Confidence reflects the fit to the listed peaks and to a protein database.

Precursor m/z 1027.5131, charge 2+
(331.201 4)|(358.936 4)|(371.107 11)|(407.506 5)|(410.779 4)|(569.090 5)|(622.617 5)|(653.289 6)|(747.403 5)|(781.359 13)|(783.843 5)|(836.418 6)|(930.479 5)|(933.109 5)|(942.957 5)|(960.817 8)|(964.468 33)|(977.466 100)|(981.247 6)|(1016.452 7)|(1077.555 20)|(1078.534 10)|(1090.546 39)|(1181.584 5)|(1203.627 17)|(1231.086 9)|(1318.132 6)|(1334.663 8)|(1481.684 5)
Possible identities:
- LAMQEFMILPVGAESFRD - probable, 90%
Mods: none; Calculated monoisotopic mass: 2053.0013 Da; Bonds covered: 6 of 17; Protein: Gamma-enolase (ENO2, P09104); Neutral mass: 2053.012 Da; Termini: one end was not made by the enzyme; Order not shown by the fragments: L1-F6, P10-V11, G12-A13, E14-D18
Ions assigned: 653.29 y5; 781.36 y7; 964.47 b8; 977.47 y9; 1077.56 b9; 1090.55 y10; 1203.63 y11; 1334.66 y12

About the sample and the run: The sample was prepared from Homo sapiens. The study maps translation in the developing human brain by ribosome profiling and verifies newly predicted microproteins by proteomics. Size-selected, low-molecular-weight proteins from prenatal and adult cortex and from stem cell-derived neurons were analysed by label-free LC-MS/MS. The sample: material: cerebral cortex; time: adult. Proteolysis: trypsin. The mass spectrometer used was LTQ Orbitrap Velos, with CID as the fragmentation method.